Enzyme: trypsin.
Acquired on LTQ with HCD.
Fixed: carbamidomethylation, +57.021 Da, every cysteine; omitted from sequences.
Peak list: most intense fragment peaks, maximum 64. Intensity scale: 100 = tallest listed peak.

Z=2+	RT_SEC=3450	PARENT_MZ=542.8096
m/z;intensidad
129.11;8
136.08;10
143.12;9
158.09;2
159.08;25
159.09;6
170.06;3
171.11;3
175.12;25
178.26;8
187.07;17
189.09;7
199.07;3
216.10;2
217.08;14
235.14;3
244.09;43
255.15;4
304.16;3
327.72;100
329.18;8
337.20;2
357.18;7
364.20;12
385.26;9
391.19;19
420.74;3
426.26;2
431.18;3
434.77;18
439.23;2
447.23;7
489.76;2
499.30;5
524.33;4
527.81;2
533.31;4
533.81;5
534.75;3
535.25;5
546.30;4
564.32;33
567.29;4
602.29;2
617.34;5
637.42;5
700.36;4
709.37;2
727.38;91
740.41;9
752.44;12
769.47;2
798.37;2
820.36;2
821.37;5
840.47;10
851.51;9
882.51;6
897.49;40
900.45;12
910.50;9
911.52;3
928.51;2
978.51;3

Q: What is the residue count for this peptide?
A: 9 amino acid residues.

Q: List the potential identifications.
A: SQ[Deamidated]VDIRPIR
Reliability: 99%
Lower-ranked matches: none in contention

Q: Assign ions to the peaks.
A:
m/z 175.12: y1 +R
m/z 385.26: y3 +PI
m/z 327.72: y5(2+) +IR
m/z 769.47: y6 +D
m/z 434.77: y7(2+) +V
m/z 499.30: y8(2+) +Q[Deamidated]
m/z 217.08: b2 +SQ[Deamidated]
m/z 431.18: b4 +VD
m/z 700.36: b6 +IR
m/z 910.50: b8 +PI
m/z 158.09: y1-NH3
m/z 524.33: y4-NH3
m/z 637.42: y5-NH3
m/z 752.44: y6-NH3
m/z 851.51: y7-NH3
m/z 426.26: y7-NH3(2+)
m/z 199.07: b2-H2O
m/z 189.09: a2
m/z 882.51: a8
m/z 533.81: prec-H2O(2+)

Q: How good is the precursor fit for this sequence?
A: Error in ppm: +0.9 (calculated m/z 542.8091).

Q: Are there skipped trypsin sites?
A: No.

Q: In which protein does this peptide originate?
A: 30S ribosomal protein S1 (rpsA, Q2KE13), residues 140 to 148.

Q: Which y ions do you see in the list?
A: y1, y3, y5, y6, y7 and y8.